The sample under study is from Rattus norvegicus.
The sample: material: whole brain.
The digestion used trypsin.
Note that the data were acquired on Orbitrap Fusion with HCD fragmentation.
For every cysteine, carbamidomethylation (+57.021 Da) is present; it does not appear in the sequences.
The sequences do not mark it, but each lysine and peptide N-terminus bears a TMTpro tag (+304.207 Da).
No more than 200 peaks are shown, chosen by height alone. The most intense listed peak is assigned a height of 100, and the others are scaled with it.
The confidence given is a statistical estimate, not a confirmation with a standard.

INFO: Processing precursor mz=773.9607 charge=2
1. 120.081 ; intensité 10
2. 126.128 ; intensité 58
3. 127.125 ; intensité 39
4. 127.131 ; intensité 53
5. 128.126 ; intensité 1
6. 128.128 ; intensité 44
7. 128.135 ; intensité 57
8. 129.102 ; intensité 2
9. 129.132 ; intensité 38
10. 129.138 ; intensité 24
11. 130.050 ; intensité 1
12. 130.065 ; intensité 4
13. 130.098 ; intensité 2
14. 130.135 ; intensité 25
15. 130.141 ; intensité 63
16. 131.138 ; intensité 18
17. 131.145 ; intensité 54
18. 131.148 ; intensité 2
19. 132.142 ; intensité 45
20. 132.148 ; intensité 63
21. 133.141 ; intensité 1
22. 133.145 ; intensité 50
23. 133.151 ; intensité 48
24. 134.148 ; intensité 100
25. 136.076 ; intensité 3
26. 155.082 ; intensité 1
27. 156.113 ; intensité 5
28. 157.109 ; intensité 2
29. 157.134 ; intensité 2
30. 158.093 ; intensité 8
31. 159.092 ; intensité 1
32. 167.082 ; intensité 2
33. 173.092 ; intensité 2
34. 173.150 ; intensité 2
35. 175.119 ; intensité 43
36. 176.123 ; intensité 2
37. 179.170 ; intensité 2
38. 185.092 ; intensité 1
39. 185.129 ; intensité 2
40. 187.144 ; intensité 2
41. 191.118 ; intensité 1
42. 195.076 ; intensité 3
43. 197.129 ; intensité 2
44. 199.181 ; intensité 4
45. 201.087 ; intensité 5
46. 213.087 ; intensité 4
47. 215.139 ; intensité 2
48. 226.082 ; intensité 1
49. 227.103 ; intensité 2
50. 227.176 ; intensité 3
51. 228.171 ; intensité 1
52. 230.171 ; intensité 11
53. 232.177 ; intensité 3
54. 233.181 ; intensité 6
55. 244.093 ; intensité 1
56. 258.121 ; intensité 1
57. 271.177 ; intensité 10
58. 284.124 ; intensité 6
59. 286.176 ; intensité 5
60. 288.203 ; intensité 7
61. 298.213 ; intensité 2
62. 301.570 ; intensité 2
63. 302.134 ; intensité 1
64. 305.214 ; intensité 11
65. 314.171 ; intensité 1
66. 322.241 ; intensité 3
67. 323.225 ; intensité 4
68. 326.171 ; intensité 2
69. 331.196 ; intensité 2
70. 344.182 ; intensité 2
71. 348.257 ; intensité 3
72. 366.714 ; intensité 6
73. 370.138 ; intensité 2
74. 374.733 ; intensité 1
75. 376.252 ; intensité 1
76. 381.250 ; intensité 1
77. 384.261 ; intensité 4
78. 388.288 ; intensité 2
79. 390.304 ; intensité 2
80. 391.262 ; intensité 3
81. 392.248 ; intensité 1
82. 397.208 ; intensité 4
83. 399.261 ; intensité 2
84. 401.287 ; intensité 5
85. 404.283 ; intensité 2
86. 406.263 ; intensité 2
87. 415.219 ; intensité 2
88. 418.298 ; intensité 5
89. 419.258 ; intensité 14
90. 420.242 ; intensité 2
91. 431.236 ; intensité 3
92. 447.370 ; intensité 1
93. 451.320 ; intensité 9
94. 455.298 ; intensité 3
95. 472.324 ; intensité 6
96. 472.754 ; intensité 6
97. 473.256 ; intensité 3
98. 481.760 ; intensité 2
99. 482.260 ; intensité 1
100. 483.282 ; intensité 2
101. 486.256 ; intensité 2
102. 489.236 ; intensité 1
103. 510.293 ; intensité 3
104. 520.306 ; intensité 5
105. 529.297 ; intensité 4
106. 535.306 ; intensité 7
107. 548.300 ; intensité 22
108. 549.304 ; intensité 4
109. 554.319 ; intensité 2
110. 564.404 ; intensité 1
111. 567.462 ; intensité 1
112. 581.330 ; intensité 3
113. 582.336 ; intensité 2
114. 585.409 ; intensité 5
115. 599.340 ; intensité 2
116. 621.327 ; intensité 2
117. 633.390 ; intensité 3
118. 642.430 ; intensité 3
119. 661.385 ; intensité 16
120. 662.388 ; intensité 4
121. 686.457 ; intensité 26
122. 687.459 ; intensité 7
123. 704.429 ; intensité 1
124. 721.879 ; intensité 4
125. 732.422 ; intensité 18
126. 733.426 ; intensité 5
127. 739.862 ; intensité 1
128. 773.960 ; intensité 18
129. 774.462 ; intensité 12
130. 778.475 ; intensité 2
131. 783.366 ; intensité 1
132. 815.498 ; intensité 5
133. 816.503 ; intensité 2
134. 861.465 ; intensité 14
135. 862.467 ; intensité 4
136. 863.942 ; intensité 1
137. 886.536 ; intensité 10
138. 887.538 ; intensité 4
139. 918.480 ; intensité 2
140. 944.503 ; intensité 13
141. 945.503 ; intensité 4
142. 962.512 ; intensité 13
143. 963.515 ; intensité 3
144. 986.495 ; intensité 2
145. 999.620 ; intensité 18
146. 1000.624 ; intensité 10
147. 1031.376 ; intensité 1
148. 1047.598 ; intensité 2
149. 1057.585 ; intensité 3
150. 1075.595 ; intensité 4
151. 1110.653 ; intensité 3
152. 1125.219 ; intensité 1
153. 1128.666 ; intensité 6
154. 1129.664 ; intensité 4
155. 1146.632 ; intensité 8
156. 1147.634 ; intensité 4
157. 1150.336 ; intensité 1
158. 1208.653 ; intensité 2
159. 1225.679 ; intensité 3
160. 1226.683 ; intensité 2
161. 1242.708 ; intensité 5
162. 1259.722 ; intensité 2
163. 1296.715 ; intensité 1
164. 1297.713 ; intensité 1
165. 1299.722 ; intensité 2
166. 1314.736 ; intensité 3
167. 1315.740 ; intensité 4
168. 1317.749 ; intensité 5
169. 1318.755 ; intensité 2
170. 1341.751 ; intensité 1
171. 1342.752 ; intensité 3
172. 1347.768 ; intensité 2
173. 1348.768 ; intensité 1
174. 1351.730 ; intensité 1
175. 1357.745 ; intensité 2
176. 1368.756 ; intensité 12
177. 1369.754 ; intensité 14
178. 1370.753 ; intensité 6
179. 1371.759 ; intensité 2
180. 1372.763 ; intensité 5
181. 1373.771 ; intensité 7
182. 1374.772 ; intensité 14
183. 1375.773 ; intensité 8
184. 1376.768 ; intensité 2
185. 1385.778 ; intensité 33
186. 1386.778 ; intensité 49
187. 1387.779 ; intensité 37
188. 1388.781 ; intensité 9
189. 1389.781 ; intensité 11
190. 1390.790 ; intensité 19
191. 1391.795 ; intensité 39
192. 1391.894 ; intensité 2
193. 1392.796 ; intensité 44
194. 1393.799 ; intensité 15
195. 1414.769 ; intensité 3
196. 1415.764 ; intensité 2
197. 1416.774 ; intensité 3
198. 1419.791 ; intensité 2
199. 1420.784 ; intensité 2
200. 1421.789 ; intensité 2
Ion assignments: 126.128 is tag reporter, 127.125 is tag reporter, 127.131 is tag reporter, 128.126 is tag reporter, 128.128 is tag reporter, 128.135 is tag reporter, 129.132 is tag reporter, 129.138 is tag reporter, 130.135 is tag reporter, 130.141 is tag reporter, 131.138 is tag reporter, 131.145 is tag reporter, 131.148 is tag reporter, 132.142 is tag reporter, 132.148 is tag reporter, 133.141 is tag reporter, 133.145 is tag reporter, 133.151 is tag reporter, 134.148 is tag reporter, 157.109 is y1-H2O, 158.093 is y1-NH3, 175.119 is y1, 176.123 is y1 iso1, 271.177 is y2-NH3, 284.124 is internal AET-H2O, 286.176 is internal TLA, 288.203 is y2, 298.213 is internal LAL, 302.134 is internal AET, 305.214 is tag ion, 314.171 is internal ELA, 326.171 is internal ETL-H2O, 344.182 is internal ETL, 384.261 is y3-NH3, 391.262 is a1, 399.261 is internal TLAL, 401.287 is y3, 415.219 is internal LAET, 419.258 is b1, 455.298 is y4-NH3, 472.324 is y4, 520.306 is a2, 548.300 is b2, 549.304 is b2 iso1, 585.409 is y5, 633.390 is a3, 661.385 is b3, 662.388 is b3 iso1, 686.457 is y6, 687.459 is y6 iso1, 704.429 is a4, 732.422 is b4, 733.426 is b4 iso1, 773.960 is prec++, 774.462 is prec++ iso1, 815.498 is y7, 816.503 is y7 iso1, 861.465 is b5, 862.467 is b5 iso1, 886.536 is y8, 887.538 is y8 iso1, 944.503 is b6-H2O, 945.503 is b6-H2O iso1, 962.512 is b6, 963.515 is b6 iso1, 999.620 is y9, 1000.624 is y9 iso1, 1047.598 is a7, 1057.585 is b7-H2O, 1075.595 is b7, 1110.653 is y10-H2O, 1128.666 is y10, 1129.664 is y10 iso1, 1146.632 is b8, 1147.634 is b8 iso1, 1259.722 is b9
Proposed peptide: NELAETLALLR [99%]
Modifications: only the fixed ones
Calculated mass: 1545.9051 Da
Mass error: +1.1 ppm
Intensity explained: 67%
Bonds covered: 10 of 10
Precursor neutral mass: 1545.907 Da